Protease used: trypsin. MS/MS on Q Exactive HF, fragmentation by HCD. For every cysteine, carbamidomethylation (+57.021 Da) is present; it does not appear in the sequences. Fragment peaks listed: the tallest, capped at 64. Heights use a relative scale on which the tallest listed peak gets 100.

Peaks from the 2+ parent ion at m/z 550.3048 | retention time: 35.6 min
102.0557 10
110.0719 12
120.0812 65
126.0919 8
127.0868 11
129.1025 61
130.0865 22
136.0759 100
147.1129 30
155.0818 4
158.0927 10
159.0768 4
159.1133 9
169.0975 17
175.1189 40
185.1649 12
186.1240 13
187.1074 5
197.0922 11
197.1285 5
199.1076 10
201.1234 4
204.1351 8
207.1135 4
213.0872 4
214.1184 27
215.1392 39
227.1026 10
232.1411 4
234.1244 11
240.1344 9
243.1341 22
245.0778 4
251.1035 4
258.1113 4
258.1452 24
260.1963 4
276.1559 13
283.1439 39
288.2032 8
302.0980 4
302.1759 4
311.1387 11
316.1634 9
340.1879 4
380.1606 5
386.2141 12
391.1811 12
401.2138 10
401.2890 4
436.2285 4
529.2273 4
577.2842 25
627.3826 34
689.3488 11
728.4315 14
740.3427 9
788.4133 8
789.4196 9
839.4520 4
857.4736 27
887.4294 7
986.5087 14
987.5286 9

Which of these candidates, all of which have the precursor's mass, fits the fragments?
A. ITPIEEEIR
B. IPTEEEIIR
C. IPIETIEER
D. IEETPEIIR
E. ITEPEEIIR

D, IEETPEIIR. b and y ions matched in the spectrum: 5 for A, 5 for B, 2 for C, 8 for D and 5 for E.

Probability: 0.99
Marked peaks:
| m/z | ion |
|---|---|
| 175.12 | y1 |
| 288.20 | y2 |
| 401.29 | y3 |
| 627.38 | y5 |
| 728.43 | y6 |
| 857.47 | y7 |
| 986.51 | y8 |
| 243.13 | b2 |
| 158.09 | y1-NH3 |
| 215.14 | a2 |
| 340.19 | internal PEI |
| 102.06 | imm(E) |